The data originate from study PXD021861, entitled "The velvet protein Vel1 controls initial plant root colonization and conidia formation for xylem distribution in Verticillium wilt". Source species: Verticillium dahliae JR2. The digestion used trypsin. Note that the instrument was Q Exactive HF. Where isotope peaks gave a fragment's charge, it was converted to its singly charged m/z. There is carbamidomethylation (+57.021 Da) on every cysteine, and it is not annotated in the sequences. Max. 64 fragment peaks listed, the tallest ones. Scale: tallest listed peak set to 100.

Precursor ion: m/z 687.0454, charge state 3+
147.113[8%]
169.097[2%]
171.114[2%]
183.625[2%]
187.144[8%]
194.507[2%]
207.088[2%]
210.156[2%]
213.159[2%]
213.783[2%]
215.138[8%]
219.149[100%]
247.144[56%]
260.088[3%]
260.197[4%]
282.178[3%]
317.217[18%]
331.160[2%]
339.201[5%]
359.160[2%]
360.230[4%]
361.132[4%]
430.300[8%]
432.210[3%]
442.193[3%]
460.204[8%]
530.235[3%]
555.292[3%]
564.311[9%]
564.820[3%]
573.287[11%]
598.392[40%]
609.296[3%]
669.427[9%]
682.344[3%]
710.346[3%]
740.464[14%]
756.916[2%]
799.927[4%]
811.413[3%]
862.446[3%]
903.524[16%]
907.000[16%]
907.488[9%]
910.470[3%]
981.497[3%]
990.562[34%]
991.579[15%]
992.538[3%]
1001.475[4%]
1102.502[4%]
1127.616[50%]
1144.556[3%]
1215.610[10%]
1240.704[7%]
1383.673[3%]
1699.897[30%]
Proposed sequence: FVITSGDVIHSYAAPALGIK
Probability: 0.99
PTMs: none
Calculated monoisotopic mass: 2058.1150 Da
Organism: Verticillium dahliae
Measured neutral mass: 2058.114 Da
Order taken from the database: F1-V2, S5-V8, P15-A16
Peak identities: 147.11 y1, 169.10 int AP, 171.11 int LG, 187.14 int IT-CO, 213.16 int VI, 215.14 int IT, 219.15 a2, 247.14 b2, 260.09 int SGD, 260.20 y2, 282.18 int PAL, 317.22 y3, 339.20 int PALG, 360.23 b3, 361.13 int TSGD, 430.30 y4, 564.31 y11^2+, 598.39 y6, 669.43 y7, 740.46 y8, 799.93 y16^2+, 903.52 y9, 907.00 y18^2+, 990.56 y10, 1127.62 y11, 1240.70 y12, 1699.90 y17